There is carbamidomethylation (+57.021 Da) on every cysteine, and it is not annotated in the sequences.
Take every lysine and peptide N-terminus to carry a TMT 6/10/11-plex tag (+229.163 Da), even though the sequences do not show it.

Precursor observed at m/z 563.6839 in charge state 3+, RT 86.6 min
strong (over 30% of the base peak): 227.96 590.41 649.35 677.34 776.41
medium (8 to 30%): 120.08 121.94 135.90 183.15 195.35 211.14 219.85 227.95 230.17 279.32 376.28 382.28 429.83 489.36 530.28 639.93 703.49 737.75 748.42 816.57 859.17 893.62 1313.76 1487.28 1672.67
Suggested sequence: QDGFVPLLTLK (0.99)
Modified residues: only the fixed ones
Molecular formula: C74[13C]8H135N15[15N]2O20
Error: +1.2 ppm
Share of listed intensity explained: 58%
Bonds covered: 8 of 10
From protein: Phospholipase A2 activating protein homolog (Plap, Q9GUB1)
Species: Drosophila melanogaster
Peak annotations:
120.08	F immonium
183.15	int(PL-28)
211.14	int(PL)
230.17	tag ion
376.28	y1
489.36	y2
530.28	b3
590.41	y3
649.35	a4
677.34	b4
703.49	y4
748.42	a5
776.41	b5
816.57	y5
1313.76	b10

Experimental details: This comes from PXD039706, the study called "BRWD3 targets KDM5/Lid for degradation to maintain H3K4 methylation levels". The sample was taken from Drosophila melanogaster. Sample conditions: material: embryos; time: 18-24 h after egg laying; extract: anti-HA immunoprecipitation; mixed conditions: BRWD3-HA IP and Oregon-R control IP, 3 replicates each. Protease for the digest: trypsin. The instrument in this experiment was Orbitrap Fusion; ions were fragmented by HCD.